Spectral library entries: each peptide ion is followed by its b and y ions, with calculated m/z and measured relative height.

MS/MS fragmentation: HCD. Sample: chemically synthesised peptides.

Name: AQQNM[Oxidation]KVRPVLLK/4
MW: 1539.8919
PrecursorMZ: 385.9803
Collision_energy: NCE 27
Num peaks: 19
147.113 100 y(1)
200.103 35 b(2)
260.197 26 y(2)
285.205 4 y(5)++
328.162 3 b(3)
363.255 17 y(6)++
367.239 4 y(9)+++
373.281 4 y(3)
405.253 16 y(10)+++
412.789 27 y(7)++
447.939 45 y(11)+++
476.837 21 y(8)++
490.626 18 y(12)+++
550.355 10 y(9)++
569.402 12 y(5)
584.816 11 b(10)++
607.376 25 y(10)++
641.358 11 b(11)++
1168.625 2 b(10)

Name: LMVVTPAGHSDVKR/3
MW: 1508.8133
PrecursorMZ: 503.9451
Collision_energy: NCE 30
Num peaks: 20
175.119 10 y(1)
245.132 36 b(2)
303.214 1 y(2)
344.200 6 b(3)
371.204 1 y(6)++
399.714 6 y(7)++
402.282 4 y(3)
435.233 5 y(8)++
483.759 100 y(9)++
517.309 1 y(4)
534.283 54 y(10)++
583.817 22 y(11)++
604.341 9 y(5)
633.352 31 y(12)++
698.872 6 y(13)++
741.400 3 y(6)
798.422 11 y(7)
869.459 6 y(8)
966.512 31 y(9)
1067.559 7 y(10)

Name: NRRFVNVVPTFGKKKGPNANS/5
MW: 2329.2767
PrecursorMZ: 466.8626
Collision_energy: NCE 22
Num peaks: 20
106.050 10 y(1)
220.093 1 y(2)
263.149 1 b(6)+++
329.195 2 b(8)+++
361.545 1 b(9)+++
394.220 16 b(6)++
395.228 2 b(10)+++
443.754 100 b(7)++
444.251 48 b(11)+++
449.246 3 y(13)+++
463.258 30 b(12)+++
493.288 16 b(8)++
548.655 1 b(14)+++
553.306 11 y(16)+++
574.315 2 y(11)++
574.321 2 b(4)
592.338 4 b(10)++
624.838 2 y(12)++
673.365 24 y(13)++
694.383 1 b(12)++

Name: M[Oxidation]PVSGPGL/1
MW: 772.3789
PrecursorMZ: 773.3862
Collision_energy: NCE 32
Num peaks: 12
189.123 2 y(2)
245.095 50 b(2)
286.176 100 y(3)
343.198 31 y(4)
344.164 93 b(3)
430.230 42 y(5)
431.196 25 b(4)
488.217 23 b(5)
529.298 7 y(6)
585.270 2 b(6)
626.351 15 y(7)
642.292 3 b(7)

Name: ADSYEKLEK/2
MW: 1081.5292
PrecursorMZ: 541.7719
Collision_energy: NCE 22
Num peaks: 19
147.113 13 y(1)
187.071 14 b(2)
274.103 7 b(3)
276.155 4 y(2)
389.239 4 y(3)
405.224 2 y(6)++
437.167 1 b(4)
448.740 100 y(7)++
468.719 1 b(8)++
506.253 24 y(8)++
517.334 8 y(4)
566.209 4 b(5)
646.377 10 y(5)
694.304 1 b(6)
807.388 4 b(7)
809.440 9 y(6)
896.472 18 y(7)
936.431 12 b(8)
1011.499 2 y(8)

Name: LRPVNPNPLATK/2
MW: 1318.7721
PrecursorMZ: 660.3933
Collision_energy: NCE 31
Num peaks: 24
147.113 21 y(1)
248.160 49 y(2)
270.192 25 b(2)
319.198 32 y(3)
322.192 1 y(6)++
339.208 6 b(6)++
396.230 61 b(7)++
432.282 2 y(4)
444.756 45 b(8)++
466.314 6 b(4)
501.298 16 b(9)++
525.801 6 y(10)++
529.334 26 y(5)
536.817 10 b(10)++
580.357 38 b(5)
587.341 6 b(11)++
643.377 2 y(6)
740.430 12 y(7)
791.452 100 b(7)
854.473 5 y(8)
1001.589 25 b(9)
1050.594 26 y(10)
1072.626 43 b(10)
1173.674 13 b(11)

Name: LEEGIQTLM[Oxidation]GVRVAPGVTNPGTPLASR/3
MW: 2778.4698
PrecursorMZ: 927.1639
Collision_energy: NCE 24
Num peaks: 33
175.119 19 y(1)
243.134 56 b(2)
372.177 15 b(3)
399.727 13 y(8)++
429.198 33 b(4)
542.282 20 b(5)
543.325 22 y(5)
633.844 70 y(13)++
670.341 24 b(6)
701.394 26 y(7)
721.887 11 b(13)++
757.406 35 b(14)++
796.947 50 y(16)++
798.447 100 y(8)
846.481 13 y(17)++
874.992 36 y(18)++
883.977 20 b(17)++
884.472 34 b(8)
912.490 40 y(9)
948.510 48 y(19)++
991.522 21 b(19)++
1005.052 31 y(20)++
1013.537 47 y(10)
1031.508 14 b(9)
1055.576 54 y(21)++
1112.606 15 y(11)
1119.605 89 y(22)++
1169.627 15 y(12)
1187.598 20 b(11)
1204.658 24 y(24)++
1266.680 68 y(13)
1269.179 25 y(25)++
1513.804 24 b(14)

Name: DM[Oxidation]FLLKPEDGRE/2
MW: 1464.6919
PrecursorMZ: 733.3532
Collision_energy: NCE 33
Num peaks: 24
148.060 4 y(1)
263.070 62 b(2)
304.162 1 y(2)
351.656 1 y(6)++
361.183 49 y(3)
410.138 63 b(3)
415.704 6 y(7)++
431.231 3 b(7)++
472.246 1 y(8)++
476.210 13 y(4)
523.222 16 b(4)
528.788 3 y(9)++
602.322 8 y(10)++
605.253 3 y(5)
636.306 2 b(5)
659.827 1 b(11)++
675.840 3 y(11)++
702.305 100 y(6)
830.400 39 y(7)
943.484 34 y(8)
990.496 1 b(8)
1056.568 11 y(9)
1105.523 1 b(9)
1203.637 6 y(10)

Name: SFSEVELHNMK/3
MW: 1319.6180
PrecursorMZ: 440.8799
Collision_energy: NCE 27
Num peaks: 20
147.113 13 y(1)
235.108 37 b(2)
265.131 4 y(4)++
278.153 7 y(2)
321.673 8 y(5)++
322.140 2 b(3)
386.195 5 y(6)++
392.196 25 y(3)
435.729 47 y(7)++
451.182 1 b(4)
500.250 12 y(8)++
529.255 41 y(4)
543.766 100 y(9)++
617.300 6 y(10)++
642.339 41 y(5)
771.382 55 y(6)
792.377 1 b(7)
870.450 47 y(7)
999.493 3 y(8)
1086.525 1 y(9)